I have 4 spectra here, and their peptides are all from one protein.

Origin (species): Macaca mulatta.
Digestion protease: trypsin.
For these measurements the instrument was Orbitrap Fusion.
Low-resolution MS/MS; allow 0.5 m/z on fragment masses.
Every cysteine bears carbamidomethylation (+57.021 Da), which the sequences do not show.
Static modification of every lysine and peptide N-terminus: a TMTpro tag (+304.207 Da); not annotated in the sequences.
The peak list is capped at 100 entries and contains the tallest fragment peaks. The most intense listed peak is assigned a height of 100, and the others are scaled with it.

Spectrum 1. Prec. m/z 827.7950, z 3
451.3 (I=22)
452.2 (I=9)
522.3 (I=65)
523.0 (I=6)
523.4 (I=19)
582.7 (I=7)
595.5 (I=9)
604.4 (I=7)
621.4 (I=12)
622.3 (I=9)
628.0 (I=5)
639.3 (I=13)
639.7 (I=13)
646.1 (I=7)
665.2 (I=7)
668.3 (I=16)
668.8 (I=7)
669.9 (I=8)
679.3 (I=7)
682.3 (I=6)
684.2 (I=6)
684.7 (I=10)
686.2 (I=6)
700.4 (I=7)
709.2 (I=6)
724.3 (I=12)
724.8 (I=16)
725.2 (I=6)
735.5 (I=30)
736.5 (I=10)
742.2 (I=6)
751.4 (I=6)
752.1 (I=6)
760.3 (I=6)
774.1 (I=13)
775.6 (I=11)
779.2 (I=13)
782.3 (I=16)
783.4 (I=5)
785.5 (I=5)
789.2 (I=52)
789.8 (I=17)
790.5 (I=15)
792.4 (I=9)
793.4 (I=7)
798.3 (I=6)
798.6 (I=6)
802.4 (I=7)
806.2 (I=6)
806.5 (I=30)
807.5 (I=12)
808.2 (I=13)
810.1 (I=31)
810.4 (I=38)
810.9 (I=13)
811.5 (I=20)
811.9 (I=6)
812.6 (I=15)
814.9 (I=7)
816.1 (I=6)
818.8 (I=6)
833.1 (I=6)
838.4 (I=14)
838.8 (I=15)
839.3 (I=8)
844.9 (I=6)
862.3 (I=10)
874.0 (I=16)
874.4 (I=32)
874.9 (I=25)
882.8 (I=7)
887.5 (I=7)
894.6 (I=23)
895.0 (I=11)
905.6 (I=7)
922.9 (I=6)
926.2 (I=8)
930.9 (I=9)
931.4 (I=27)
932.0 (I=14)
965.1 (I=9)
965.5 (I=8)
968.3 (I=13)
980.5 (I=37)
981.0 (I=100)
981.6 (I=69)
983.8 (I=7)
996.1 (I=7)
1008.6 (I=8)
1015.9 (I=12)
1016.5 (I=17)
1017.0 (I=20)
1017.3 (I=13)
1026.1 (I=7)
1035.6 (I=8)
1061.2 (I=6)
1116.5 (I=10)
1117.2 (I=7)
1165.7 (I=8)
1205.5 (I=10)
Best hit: GSVTFHCALGLEVANVAK [99%]
Ion assignments: {"b16++": 981.0, "y2": 522.3, "b12++": 789.2, "b14++": 874.4, "y4": 735.5, "y5": 806.5, "b15++": 931.4, "y1": 451.3, "y16++": 1017.0, "b13++": 838.8, "b9++": 639.3, "y5 M+1": 807.5, "b17++": 1015.9, "b11++": 724.3, "y3": 621.4, "y4 M+1": 736.5, "y3-NH3": 604.4}

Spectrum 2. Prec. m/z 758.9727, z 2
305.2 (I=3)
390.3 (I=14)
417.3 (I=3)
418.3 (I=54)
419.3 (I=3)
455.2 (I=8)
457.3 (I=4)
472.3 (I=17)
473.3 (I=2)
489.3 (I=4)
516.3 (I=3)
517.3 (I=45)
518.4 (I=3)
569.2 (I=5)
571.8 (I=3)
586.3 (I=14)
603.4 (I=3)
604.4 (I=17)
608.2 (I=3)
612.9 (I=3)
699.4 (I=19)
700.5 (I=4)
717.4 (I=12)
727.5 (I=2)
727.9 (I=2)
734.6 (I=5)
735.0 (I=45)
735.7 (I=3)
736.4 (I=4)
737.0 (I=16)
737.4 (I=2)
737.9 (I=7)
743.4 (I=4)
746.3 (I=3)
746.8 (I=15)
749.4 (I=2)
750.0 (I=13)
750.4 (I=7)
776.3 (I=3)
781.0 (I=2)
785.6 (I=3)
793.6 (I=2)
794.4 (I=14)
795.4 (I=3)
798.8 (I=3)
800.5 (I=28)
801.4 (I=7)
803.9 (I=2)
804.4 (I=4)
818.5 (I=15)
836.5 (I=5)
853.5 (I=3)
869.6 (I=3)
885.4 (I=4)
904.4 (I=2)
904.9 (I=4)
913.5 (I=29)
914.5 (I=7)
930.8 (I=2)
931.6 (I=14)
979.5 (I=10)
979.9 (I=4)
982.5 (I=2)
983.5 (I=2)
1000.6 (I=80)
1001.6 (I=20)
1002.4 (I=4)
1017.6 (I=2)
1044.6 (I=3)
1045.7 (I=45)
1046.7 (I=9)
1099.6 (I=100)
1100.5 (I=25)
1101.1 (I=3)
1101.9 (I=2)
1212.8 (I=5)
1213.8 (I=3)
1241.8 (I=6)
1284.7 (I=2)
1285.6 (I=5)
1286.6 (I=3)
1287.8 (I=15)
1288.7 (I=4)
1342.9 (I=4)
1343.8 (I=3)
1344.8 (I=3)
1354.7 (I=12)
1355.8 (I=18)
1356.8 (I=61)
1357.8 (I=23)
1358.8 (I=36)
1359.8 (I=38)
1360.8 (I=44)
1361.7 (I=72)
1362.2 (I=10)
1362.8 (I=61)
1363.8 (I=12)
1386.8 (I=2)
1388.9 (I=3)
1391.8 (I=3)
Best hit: LVSLTLNPVTR [99%]
Ion assignments: {"y10": 1099.6, "y9": 1000.6, "b1": 418.3, "b7": 1045.7, "b2": 517.3, "y8": 913.5, "y7": 800.5, "y10 M+1": 1100.5, "y9 M+1": 1001.6, "y6 or b4-H2O": 699.4, "b3": 604.4, "y4": 472.3, "b5": 818.5, "a1": 390.3, "y5": 586.3, "b6": 931.6, "prec-H2O++": 750.0, "b4": 717.4, "b7 M+1": 1046.7, "y4-NH3": 455.2, "y8 M+1": 914.5, "y7 M+1": 801.4, "b9": 1241.8, "b10": 1342.9, "a2": 489.3, "y8++": 457.3, "b1 M+1": 419.3, "b10 M+1": 1343.8, "b2 M+1": 518.4, "y4 M+1": 473.3, "y9-H2O": 982.5}

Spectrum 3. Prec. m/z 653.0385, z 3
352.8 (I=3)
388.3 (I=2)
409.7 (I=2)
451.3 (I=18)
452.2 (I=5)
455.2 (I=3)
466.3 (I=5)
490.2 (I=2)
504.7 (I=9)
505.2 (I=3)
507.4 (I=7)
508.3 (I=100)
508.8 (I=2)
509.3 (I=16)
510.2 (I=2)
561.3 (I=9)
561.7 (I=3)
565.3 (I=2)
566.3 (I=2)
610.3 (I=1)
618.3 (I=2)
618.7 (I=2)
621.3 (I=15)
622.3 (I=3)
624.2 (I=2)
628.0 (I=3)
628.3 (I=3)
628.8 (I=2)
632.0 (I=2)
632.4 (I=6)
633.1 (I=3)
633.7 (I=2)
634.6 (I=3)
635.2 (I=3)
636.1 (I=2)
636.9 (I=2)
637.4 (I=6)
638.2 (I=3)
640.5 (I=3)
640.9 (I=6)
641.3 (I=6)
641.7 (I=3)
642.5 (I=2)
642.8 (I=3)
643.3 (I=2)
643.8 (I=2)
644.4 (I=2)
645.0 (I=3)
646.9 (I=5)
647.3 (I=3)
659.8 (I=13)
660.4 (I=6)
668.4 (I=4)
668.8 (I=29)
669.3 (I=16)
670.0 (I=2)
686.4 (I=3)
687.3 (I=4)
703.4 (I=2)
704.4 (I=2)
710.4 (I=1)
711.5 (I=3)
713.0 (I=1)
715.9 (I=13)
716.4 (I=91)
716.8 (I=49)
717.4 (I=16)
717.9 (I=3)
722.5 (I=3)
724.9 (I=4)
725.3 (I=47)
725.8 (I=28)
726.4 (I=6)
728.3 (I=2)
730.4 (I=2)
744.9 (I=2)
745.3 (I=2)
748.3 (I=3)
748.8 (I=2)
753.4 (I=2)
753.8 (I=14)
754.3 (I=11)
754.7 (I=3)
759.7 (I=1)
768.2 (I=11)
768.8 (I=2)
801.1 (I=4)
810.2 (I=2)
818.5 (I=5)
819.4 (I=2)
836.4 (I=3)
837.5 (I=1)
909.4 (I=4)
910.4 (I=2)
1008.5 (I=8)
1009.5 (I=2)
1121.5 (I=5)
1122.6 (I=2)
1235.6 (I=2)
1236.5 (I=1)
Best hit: ETCDVVINTLGK [99%]
Ion assignments: {"y2": 508.3, "b10-H2O++": 716.4, "b10++": 725.3, "b9++": 668.8, "y1": 451.3, "y3": 621.3, "b9-H2O++": 659.8, "b11++": 754.3, "b7++": 561.3, "b6++": 504.7, "b6": 1008.5, "a2": 507.4, "y1 M+1": 452.2, "b7": 1121.5, "b5": 909.4, "y3 M+1": 622.3, "y4": 722.5, "y5": 836.4, "y9++": 632.0, "b6 M+1": 1009.5, "b7 M+1": 1122.6, "b5 M+1": 910.4, "y5 M+1": 837.5}

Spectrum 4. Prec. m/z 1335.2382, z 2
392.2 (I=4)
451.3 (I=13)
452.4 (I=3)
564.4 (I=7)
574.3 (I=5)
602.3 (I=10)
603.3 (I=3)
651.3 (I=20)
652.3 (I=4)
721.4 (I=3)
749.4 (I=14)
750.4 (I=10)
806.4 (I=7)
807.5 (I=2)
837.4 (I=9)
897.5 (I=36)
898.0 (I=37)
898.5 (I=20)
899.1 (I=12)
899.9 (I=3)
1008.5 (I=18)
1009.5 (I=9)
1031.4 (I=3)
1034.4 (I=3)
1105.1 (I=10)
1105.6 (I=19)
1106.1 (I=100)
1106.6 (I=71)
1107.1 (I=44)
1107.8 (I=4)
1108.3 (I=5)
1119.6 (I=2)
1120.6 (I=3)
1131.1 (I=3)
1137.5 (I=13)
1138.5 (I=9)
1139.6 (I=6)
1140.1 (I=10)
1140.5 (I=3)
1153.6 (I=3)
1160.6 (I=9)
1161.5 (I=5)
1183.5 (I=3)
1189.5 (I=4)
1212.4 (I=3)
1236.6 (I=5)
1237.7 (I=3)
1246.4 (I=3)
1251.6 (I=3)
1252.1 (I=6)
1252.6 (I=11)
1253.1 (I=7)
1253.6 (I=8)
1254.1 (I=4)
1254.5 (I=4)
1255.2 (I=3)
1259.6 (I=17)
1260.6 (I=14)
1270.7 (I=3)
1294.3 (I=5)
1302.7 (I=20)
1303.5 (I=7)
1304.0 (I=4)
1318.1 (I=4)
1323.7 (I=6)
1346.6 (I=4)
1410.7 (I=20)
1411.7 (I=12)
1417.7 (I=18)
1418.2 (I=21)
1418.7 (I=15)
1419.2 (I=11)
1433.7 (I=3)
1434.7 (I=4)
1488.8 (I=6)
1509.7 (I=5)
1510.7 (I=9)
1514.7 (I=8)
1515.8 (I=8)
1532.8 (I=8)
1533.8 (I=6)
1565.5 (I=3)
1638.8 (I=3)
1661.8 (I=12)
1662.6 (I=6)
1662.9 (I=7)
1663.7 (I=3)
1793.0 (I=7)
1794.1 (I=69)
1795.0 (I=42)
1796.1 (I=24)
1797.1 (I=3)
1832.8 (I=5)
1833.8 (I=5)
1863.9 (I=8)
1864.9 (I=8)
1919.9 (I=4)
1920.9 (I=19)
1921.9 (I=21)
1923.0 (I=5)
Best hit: SPIFGPQEVSSVEGNSVSIK [99%]
Ion assignments: {"y16 M+1": 1921.9, "y3": 651.3, "y11": 1410.7, "y16": 1920.9, "y7": 1008.5, "b9": 1259.6, "b9 M+1": 1260.6, "b4": 749.4, "y1": 451.3, "y8": 1137.5, "y11 M+1": 1411.7, "b13": 1661.8, "b3": 602.3, "y19++": 1140.1, "y7 M+1": 1009.5, "y5": 837.4, "b8": 1160.6, "y8 M+1": 1138.5, "y15 M+1": 1864.9, "y15": 1863.9, "b12": 1532.8, "b12-H2O": 1514.7, "b5": 806.4, "y2": 564.4, "b12 M+1": 1533.8, "y10": 1323.7, "y9": 1236.6, "b8 M+1": 1161.5, "b15 M+1": 1833.8, "y12": 1509.7, "b15": 1832.8, "a3": 574.3, "b10": 1346.6, "b16": 1919.9, "y3 M+1": 652.3, "b1": 392.2, "b11": 1433.7, "a4": 721.4, "y13": 1638.8, "y8-NH3": 1120.6, "y1 M+1": 452.4, "y9 M+1": 1237.7, "b3 M+1": 603.3, "b7": 1031.4, "b5 M+1": 807.5, "y8-H2O": 1119.6}

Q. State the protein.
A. Polymeric immunoglobulin receptor (PIGR, F6WY82).

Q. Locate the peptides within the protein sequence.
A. SPIFGPQEVSSVEGNSVSIK (20-39), GSVTFHCALGLEVANVAK (251-268), ETCDVVINTLGK (277-288), LVSLTLNPVTR (526-536).

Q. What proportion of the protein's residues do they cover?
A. In residues: 61 of 764, or 8%.